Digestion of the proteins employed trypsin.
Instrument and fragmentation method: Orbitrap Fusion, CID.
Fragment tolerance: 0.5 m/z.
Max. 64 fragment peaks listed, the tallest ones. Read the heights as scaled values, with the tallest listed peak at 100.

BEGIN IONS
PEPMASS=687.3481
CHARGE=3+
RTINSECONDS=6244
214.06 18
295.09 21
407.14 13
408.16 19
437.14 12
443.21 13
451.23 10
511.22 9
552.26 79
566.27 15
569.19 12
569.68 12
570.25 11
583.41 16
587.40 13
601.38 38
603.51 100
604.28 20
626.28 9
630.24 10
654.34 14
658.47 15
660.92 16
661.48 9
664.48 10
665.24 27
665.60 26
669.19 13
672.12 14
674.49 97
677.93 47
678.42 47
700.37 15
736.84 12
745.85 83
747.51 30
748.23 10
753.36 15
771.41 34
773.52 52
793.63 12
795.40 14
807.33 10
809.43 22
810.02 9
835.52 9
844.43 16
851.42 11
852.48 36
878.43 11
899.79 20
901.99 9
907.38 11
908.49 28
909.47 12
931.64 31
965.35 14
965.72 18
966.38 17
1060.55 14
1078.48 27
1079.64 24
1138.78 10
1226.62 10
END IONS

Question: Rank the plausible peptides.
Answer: EQVNVLGLADDIDSYRPR 99%

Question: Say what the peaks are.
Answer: 511.22 -> y(8)++ or b(10)-H2O++ | 552.26 -> b(5)-H2O | 660.92 -> y(11)++ | 678.42 -> y(5) | 745.85 -> y(13)++ | 795.40 -> y(14)++ | 835.52 -> b(8)-H2O | 852.48 -> y(15)++ | 901.99 -> y(16)++ | 966.38 -> y(17)++

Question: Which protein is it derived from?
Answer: RNA helicase (AB1Y20_000349, A0AB34K638), residues 82 to 99.

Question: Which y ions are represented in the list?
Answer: y5, y11, y13, y14, y15, y16 and y17.

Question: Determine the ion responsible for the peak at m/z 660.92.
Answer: m/z 660.92 is identified as y(11)++, representing the last 11 residues (LADDIDSYRPR), charge 2+.